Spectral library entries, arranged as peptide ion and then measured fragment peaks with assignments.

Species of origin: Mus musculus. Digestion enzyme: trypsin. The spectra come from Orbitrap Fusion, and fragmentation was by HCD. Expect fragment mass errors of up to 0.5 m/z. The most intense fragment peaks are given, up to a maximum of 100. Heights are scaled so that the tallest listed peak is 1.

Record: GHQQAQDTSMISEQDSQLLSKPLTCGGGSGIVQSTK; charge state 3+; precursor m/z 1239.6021
mz 129.2 intensity 0.18 [y1-H2O]
mz 138.0 intensity 0.16
mz 168.1 intensity 0.08 [y3++]
mz 175.1 intensity 0.12
mz 186.0 intensity 0.12
mz 195.1 intensity 0.14 [b2]
mz 204.1 intensity 0.20
mz 215.2 intensity 0.06
mz 217.1 intensity 0.05
mz 226.2 intensity 0.09 [b4++]
mz 257.1 intensity 0.06
mz 272.1 intensity 0.05
mz 323.1 intensity 0.09 [b3]
mz 334.2 intensity 0.06
mz 335.3 intensity 0.06 [y3]
mz 352.1 intensity 0.11
mz 367.1 intensity 0.06 [y7++]
mz 375.2 intensity 0.05
mz 407.2 intensity 0.05
mz 439.2 intensity 0.10 [y9++]
mz 447.2 intensity 0.09
mz 451.3 intensity 0.07 [b4]
mz 465.3 intensity 0.05
mz 484.3 intensity 0.07
mz 522.5 intensity 0.16 [b5]
mz 562.2 intensity 0.11 [y5]
mz 564.4 intensity 0.07
mz 585.0 intensity 0.08
mz 587.2 intensity 0.07
mz 593.8 intensity 0.14
mz 613.4 intensity 0.08
mz 628.4 intensity 0.10
mz 650.3 intensity 0.11 [b6]
mz 667.6 intensity 0.08
mz 676.4 intensity 0.08
mz 698.1 intensity 0.15
mz 706.8 intensity 0.19
mz 707.7 intensity 0.14
mz 742.2 intensity 0.15
mz 748.4 intensity 0.11 [b7-NH3]
mz 756.0 intensity 0.31
mz 765.3 intensity 0.11 [b7]
mz 823.1 intensity 0.15
mz 836.7 intensity 0.12
mz 843.6 intensity 0.13
mz 848.6 intensity 0.15 [b8-H2O]
mz 871.5 intensity 0.13
mz 885.2 intensity 0.13
mz 923.3 intensity 0.13
mz 935.4 intensity 0.17 [b9-H2O]
mz 969.7 intensity 0.25
mz 982.5 intensity 0.13
mz 990.7 intensity 0.26 [y11]
mz 991.7 intensity 0.15 [y11 13C]
mz 1012.2 intensity 0.43
mz 1014.4 intensity 0.26
mz 1031.4 intensity 0.21 [y21++]
mz 1074.1 intensity 0.25
mz 1084.8 intensity 0.27
mz 1089.4 intensity 0.18
mz 1122.6 intensity 0.24
mz 1131.1 intensity 0.25
mz 1171.6 intensity 0.31
mz 1174.9 intensity 0.27
mz 1176.5 intensity 0.23
mz 1180.2 intensity 0.24
mz 1228.1 intensity 0.50
mz 1233.9 intensity 1.00 [precursor-H2O+++]
mz 1234.8 intensity 0.51
mz 1272.0 intensity 0.54
mz 1304.4 intensity 0.12
mz 1307.7 intensity 0.12 [y14]
mz 1313.4 intensity 0.12
mz 1320.7 intensity 0.13
mz 1339.1 intensity 0.13
mz 1340.1 intensity 0.16
mz 1404.8 intensity 0.23 [y15]
mz 1405.6 intensity 0.14 [y15 13C]
mz 1412.8 intensity 0.12
mz 1414.6 intensity 0.08
mz 1421.9 intensity 0.19
mz 1426.5 intensity 0.10 [y28++]
mz 1510.8 intensity 0.12
mz 1511.7 intensity 0.06
mz 1512.6 intensity 0.05
mz 1534.3 intensity 0.03 [y30++]
mz 1535.7 intensity 0.04
mz 1593.1 intensity 0.03
mz 1600.1 intensity 0.02
mz 1619.4 intensity 0.02
mz 1650.8 intensity 0.02
mz 1658.3 intensity 0.03
mz 1697.7 intensity 0.02
mz 1698.9 intensity 0.04
mz 1726.8 intensity 0.02
mz 1753.2 intensity 0.04 [y34-H2O++]
mz 1762.1 intensity 0.04 [y34++]
mz 1835.1 intensity 0.02
mz 1893.9 intensity 0.01
mz 1992.3 intensity 0.02
Estimated confidence: 99%

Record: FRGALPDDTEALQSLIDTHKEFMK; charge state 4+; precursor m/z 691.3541
mz 129.1 intensity 0.22 [y1-H2O]
mz 132.1 intensity 0.17
mz 171.1 intensity 0.19
mz 173.2 intensity 0.16
mz 187.1 intensity 0.28
mz 199.2 intensity 0.16
mz 201.1 intensity 0.18
mz 213.1 intensity 0.20 [y3++]
mz 216.2 intensity 0.36
mz 217.1 intensity 0.23
mz 244.1 intensity 0.94
mz 245.1 intensity 0.18
mz 300.2 intensity 0.09
mz 310.2 intensity 0.08
mz 328.1 intensity 0.17
mz 329.2 intensity 0.11
mz 358.1 intensity 0.10
mz 373.3 intensity 0.08
mz 425.3 intensity 0.12 [y3]
mz 432.4 intensity 0.12 [b4]
mz 461.0 intensity 0.12 [y7++]
mz 476.2 intensity 0.13
mz 478.4 intensity 0.14
mz 487.4 intensity 0.36 [b9++]
mz 517.4 intensity 0.15 [a5]
mz 542.6 intensity 0.18
mz 545.3 intensity 0.77 [b5]
mz 546.3 intensity 0.30 [b5 13C]
mz 547.3 intensity 0.21
mz 587.5 intensity 0.22 [b11++]
mz 618.3 intensity 0.23
mz 675.2 intensity 0.46 [y11++]
mz 676.0 intensity 0.19
mz 682.5 intensity 0.18 [y5]
mz 730.6 intensity 0.61
mz 739.4 intensity 0.33
mz 740.2 intensity 0.35 [y19+++]
mz 748.7 intensity 0.35
mz 757.4 intensity 0.27 [b7]
mz 795.7 intensity 0.57 [y13++]
mz 831.1 intensity 0.71 [y14++]
mz 832.2 intensity 0.32
mz 851.3 intensity 0.71
mz 869.3 intensity 1.00
mz 895.3 intensity 0.43 [y15++]
mz 896.3 intensity 0.48
mz 900.9 intensity 0.50
mz 901.5 intensity 0.42
mz 915.5 intensity 0.23
mz 926.3 intensity 0.56
mz 948.1 intensity 0.74
mz 952.7 intensity 0.52
mz 1003.7 intensity 0.12 [y17++]
mz 1015.1 intensity 0.13
mz 1035.5 intensity 0.23 [y8]
mz 1036.5 intensity 0.13 [y8 13C]
mz 1061.0 intensity 0.11 [y18++]
mz 1086.6 intensity 0.15
mz 1102.4 intensity 0.11 [b10]
mz 1134.8 intensity 0.13
mz 1148.6 intensity 0.14 [y9]
mz 1149.6 intensity 0.08 [y9 13C]
mz 1173.6 intensity 0.13 [b11]
mz 1174.5 intensity 0.11 [b11 13C]
mz 1203.7 intensity 0.03
mz 1228.0 intensity 0.05
mz 1261.7 intensity 0.05 [y10]
mz 1268.5 intensity 0.03 [b12-H2O]
mz 1286.6 intensity 0.04 [b12]
mz 1287.6 intensity 0.05
mz 1302.5 intensity 0.02
mz 1309.5 intensity 0.02
mz 1330.5 intensity 0.02 [y11-H2O]
mz 1348.6 intensity 0.08 [y11]
mz 1349.7 intensity 0.07 [y11 13C]
mz 1350.7 intensity 0.04
mz 1402.7 intensity 0.01
mz 1419.6 intensity 0.01
mz 1476.7 intensity 0.01 [y12]
mz 1477.7 intensity 0.01
Estimated confidence: 99%

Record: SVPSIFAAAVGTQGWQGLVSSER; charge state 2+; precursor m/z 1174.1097
mz 129.1 intensity 0.56
mz 136.1 intensity 0.46
mz 147.2 intensity 0.32
mz 159.1 intensity 0.35
mz 175.1 intensity 0.38 [y1]
mz 185.0 intensity 0.37
mz 217.1 intensity 0.31
mz 242.1 intensity 0.29
mz 270.1 intensity 0.29
mz 276.1 intensity 0.28
mz 280.2 intensity 0.59
mz 298.1 intensity 0.39
mz 312.1 intensity 0.39
mz 314.2 intensity 0.25
mz 332.2 intensity 0.37
mz 366.1 intensity 0.24
mz 389.1 intensity 0.34
mz 391.1 intensity 0.33 [y3]
mz 417.3 intensity 0.37
mz 439.2 intensity 0.46
mz 445.2 intensity 0.46
mz 454.3 intensity 0.34
mz 473.2 intensity 0.39
mz 478.2 intensity 0.69 [y4]
mz 516.3 intensity 0.53
mz 529.2 intensity 0.44
mz 550.2 intensity 0.32
mz 569.3 intensity 0.35
mz 577.3 intensity 0.39 [y5]
mz 587.3 intensity 0.46
mz 628.4 intensity 0.36
mz 629.3 intensity 0.41
mz 656.2 intensity 0.47
mz 657.2 intensity 0.39
mz 658.4 intensity 0.40
mz 659.4 intensity 0.36
mz 737.5 intensity 0.38
mz 739.4 intensity 0.35
mz 747.4 intensity 0.58 [y7]
mz 755.4 intensity 0.49 [b8-H2O]
mz 757.4 intensity 0.59
mz 779.3 intensity 0.38
mz 808.4 intensity 0.46
mz 826.5 intensity 0.60 [b9-H2O]
mz 834.5 intensity 0.39
mz 844.4 intensity 0.42 [b9]
mz 875.5 intensity 0.48 [y8]
mz 879.4 intensity 0.35
mz 922.2 intensity 0.33
mz 929.7 intensity 0.30
mz 939.2 intensity 0.31
mz 941.6 intensity 0.29
mz 964.4 intensity 0.38
mz 981.6 intensity 0.30
mz 1050.4 intensity 0.38
mz 1052.6 intensity 0.40
mz 1081.1 intensity 0.66 [y21++]
mz 1087.7 intensity 0.36
mz 1089.3 intensity 0.35
mz 1094.7 intensity 0.41
mz 1118.6 intensity 0.89 [y10]
mz 1119.6 intensity 0.52 [y10 13C]
mz 1141.7 intensity 0.47
mz 1165.7 intensity 0.50
mz 1182.6 intensity 0.60
mz 1201.1 intensity 0.43
mz 1231.8 intensity 0.31
mz 1238.3 intensity 0.36
mz 1246.6 intensity 0.34 [y11]
mz 1258.6 intensity 0.31
mz 1260.6 intensity 0.31
mz 1311.4 intensity 0.32
mz 1325.6 intensity 0.38
mz 1347.7 intensity 0.32 [y12]
mz 1348.6 intensity 0.30 [y12 13C]
mz 1371.6 intensity 0.39
mz 1386.8 intensity 0.27
mz 1403.0 intensity 0.22
mz 1403.9 intensity 0.10
mz 1404.7 intensity 1.00 [y13]
mz 1405.7 intensity 0.63 [y13 13C]
mz 1406.7 intensity 0.25
mz 1440.8 intensity 0.13
mz 1503.8 intensity 0.13 [y14]
mz 1504.8 intensity 0.24
mz 1567.0 intensity 0.09
mz 1571.8 intensity 0.21
mz 1574.7 intensity 0.17 [y15]
mz 1575.7 intensity 0.12 [y15 13C]
mz 1607.8 intensity 0.05
mz 1645.8 intensity 0.17 [y16]
mz 1646.9 intensity 0.08 [y16 13C]
mz 1647.9 intensity 0.05
mz 1677.9 intensity 0.05
mz 1678.5 intensity 0.06
mz 1702.2 intensity 0.05
mz 1710.5 intensity 0.07
mz 1724.1 intensity 0.08
mz 1769.3 intensity 0.05
mz 1863.9 intensity 0.09 [y18]
Estimated confidence: 99%

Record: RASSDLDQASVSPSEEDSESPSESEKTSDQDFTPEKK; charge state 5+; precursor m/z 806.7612
mz 129.1 intensity 0.11 [a1 or y1-H2O]
mz 147.2 intensity 0.04 [y1]
mz 157.1 intensity 0.07
mz 159.1 intensity 0.06
mz 185.1 intensity 0.09
mz 187.2 intensity 0.09
mz 217.1 intensity 0.04
mz 227.1 intensity 0.04
mz 240.1 intensity 0.04
mz 244.2 intensity 0.09
mz 275.2 intensity 0.07 [y2]
mz 296.1 intensity 0.05
mz 314.2 intensity 0.04
mz 315.4 intensity 0.05
mz 355.2 intensity 0.06
mz 373.3 intensity 0.16 [b7++]
mz 374.2 intensity 0.03
mz 381.7 intensity 0.06
mz 401.2 intensity 0.04
mz 437.4 intensity 0.19 [b8++]
mz 443.3 intensity 0.07
mz 456.1 intensity 0.04
mz 472.9 intensity 0.15 [b9++]
mz 489.5 intensity 0.04
mz 501.3 intensity 0.14 [y4]
mz 507.4 intensity 0.19
mz 516.4 intensity 0.07 [b10++]
mz 517.3 intensity 0.16 [b5]
mz 530.2 intensity 0.07
mz 558.2 intensity 0.06
mz 609.5 intensity 0.10 [b12++]
mz 630.4 intensity 0.21 [b6]
mz 631.3 intensity 0.10 [b6 13C]
mz 651.6 intensity 0.09
mz 652.4 intensity 0.11
mz 681.1 intensity 0.11
mz 704.6 intensity 0.11
mz 726.4 intensity 0.16
mz 745.4 intensity 0.28 [b7]
mz 746.4 intensity 0.11 [b7 13C]
mz 749.4 intensity 0.09 [y6]
mz 774.6 intensity 0.15
mz 801.6 intensity 0.09
mz 802.7 intensity 0.10
mz 873.5 intensity 0.15 [b8]
mz 874.5 intensity 0.09 [b8 13C]
mz 932.8 intensity 0.19
mz 938.8 intensity 1.00 [y25+++]
mz 939.6 intensity 0.37
mz 967.8 intensity 0.59 [y26+++]
mz 968.6 intensity 0.24
mz 977.2 intensity 0.32 [y17++]
mz 1013.5 intensity 0.19 [b10-H2O or b29+++]
mz 1014.5 intensity 0.13
mz 1020.8 intensity 0.24 [y18++]
mz 1021.6 intensity 0.14
mz 1031.5 intensity 0.11 [b10]
mz 1085.3 intensity 0.08 [y19++]
mz 1128.8 intensity 0.15 [y20++]
mz 1129.6 intensity 0.13
mz 1130.6 intensity 0.12
mz 1131.6 intensity 0.06
mz 1186.3 intensity 0.13 [y21++]
mz 1187.2 intensity 0.13 [b23-H2O++]
mz 1200.6 intensity 0.04 [b12-NH3]
mz 1217.6 intensity 0.08 [b12]
mz 1218.6 intensity 0.06 [b12 13C]
mz 1242.0 intensity 0.05
mz 1250.9 intensity 0.13 [y22++]
mz 1251.8 intensity 0.05
mz 1306.6 intensity 0.03
mz 1315.8 intensity 0.06
mz 1316.7 intensity 0.04
mz 1350.4 intensity 0.02
mz 1358.8 intensity 0.08 [y24++]
mz 1359.7 intensity 0.09
mz 1407.4 intensity 0.03 [y25++]
mz 1408.3 intensity 0.03
mz 1412.7 intensity 0.01
mz 1451.0 intensity 0.01
Estimated confidence: 99%